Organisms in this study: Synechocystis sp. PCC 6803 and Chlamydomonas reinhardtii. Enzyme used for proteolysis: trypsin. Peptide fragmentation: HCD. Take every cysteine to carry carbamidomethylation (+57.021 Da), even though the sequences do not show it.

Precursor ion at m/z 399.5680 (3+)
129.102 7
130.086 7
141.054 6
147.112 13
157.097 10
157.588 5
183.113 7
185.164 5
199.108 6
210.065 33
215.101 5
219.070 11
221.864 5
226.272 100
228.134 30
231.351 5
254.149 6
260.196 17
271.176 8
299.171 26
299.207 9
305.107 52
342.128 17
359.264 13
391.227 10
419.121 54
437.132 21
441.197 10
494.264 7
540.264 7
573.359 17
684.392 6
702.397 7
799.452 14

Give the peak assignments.
147.112: y1
260.196: y2
359.264: y3
573.359: y5
702.397: y6
799.452: y7
157.097: b2
228.134: b3
130.086: y1-NH3
684.392: y6-H2O
391.227: y7-H2O^2
129.102: a2
299.171: internal GAVA
342.128: internal PED
441.197: internal PEDV
540.264: internal PEDVV

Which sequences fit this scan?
{"VGAVAPEDVVIK": "99%"}

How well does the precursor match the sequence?
The calculated m/z is 399.5677, so the error is +0.8 ppm.

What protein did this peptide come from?
60S acidic ribosomal protein P0 (CHLRE_12g520500v5, A8J5Z0, Chlamydomonas reinhardtii), residues 121 to 132.

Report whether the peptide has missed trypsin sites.
Count: 0.

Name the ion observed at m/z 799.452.
Peak at m/z 799.452, assigned y7: the last 7 residues (PEDVVIK), charge 1+.